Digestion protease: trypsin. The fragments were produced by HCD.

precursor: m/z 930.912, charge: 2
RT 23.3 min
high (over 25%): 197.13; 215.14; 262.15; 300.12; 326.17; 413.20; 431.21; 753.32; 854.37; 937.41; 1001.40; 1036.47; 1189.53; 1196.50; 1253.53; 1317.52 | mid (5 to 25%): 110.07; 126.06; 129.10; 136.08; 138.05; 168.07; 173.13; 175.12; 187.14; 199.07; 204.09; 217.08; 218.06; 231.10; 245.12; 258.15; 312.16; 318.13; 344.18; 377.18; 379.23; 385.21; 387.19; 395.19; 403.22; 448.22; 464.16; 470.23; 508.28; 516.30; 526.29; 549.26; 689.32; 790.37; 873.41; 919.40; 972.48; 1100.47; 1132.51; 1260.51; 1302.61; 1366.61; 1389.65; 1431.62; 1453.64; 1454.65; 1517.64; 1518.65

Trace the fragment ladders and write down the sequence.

The neutral mass of the precursor (m/z 930.912, 2+) is 1859.809 Da.

y series, read from the C-terminus, beginning at water plus a proton (19.018):
y1 175.12: +156.10 = R
y2 262.15: +87.03 = S
y3 377.18: +115.03 = D
y4 448.22: +71.04 = A
y5 549.26: +101.04 = T
y7 753.32: +204.06 = a mass that would fit G + M(+15.99)
y8 854.37: +101.05 = T
y9 1001.40: +147.03 = M(+15.99)
y10 1100.47: +99.07 = V
y11 1260.51: +160.04 = C(+57.02)
y12 1317.52: +57.01 = G
y14 1517.64: +200.12 = a mass that would fit L/I + S, or T + V
Taking the last y ion from MH+ leaves 343.18 = a gap, left open

Starting from a proton (1.007), the b series reads from the N-terminus:
b2 215.14: +214.13 = a mass that would fit L/I + T
b3 344.18: +129.04 = E
b4 431.21: +87.03 = S

The complement of y 1317.52 lies 113.09 from b 431.21: L/I

Putting the steps together: [214.13]ESLGC[+57.0215]VM[+15.9949]T[204.06]TADSR. This is not a full sequence. I and L are not distinguished.

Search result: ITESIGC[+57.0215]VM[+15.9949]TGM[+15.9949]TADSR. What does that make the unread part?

IT accounts for the 214.13 gap (calc. 214.132).
GM[+15.9949] accounts for the 204.06 gap (calc. 204.057).
Calculated mass 1859.806 Da; observed 1859.809 Da.

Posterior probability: 0.99
Peaks accounted for: 175.12 = y1 | 187.14 = a2 | 197.13 = b2-H2O | 199.07 = int ES-H2O | 215.14 = b2 | 217.08 = int ES | 218.06 = int GC[+57.0215] | 231.10 = int TE | 245.12 = y2-NH3 | 258.15 = int SIG | 262.15 = y2 | 300.12 = int TES-H2O | 318.13 = int TES | 326.17 = b3-H2O | 344.18 = b3 | 377.18 = y3 | 387.19 = int ESIG | 403.22 = a4 | 413.20 = b4-H2O | 431.21 = b4 | 448.22 = y4 | 464.16 = int GC[+57.0215]VM[+15.9949] | 526.29 = b5-H2O | 549.26 = y5 | 689.32 = y7-CH4SO | 753.32 = y7 | 790.37 = y8-CH4SO | 854.37 = y8 | 937.41 = y9-CH4SO | 1001.40 = y9 | 1036.47 = y10-CH4SO | 1100.47 = y10 | 1196.50 = y11-CH4SO | 1253.53 = y12-CH4SO | 1260.51 = y11 | 1317.52 = y12 | 1366.61 = y13-CH4SO | 1453.64 = y14-CH4SO | 1454.65 = y14-CH4SO isotope | 1517.64 = y14 | 1518.65 = y14 isotope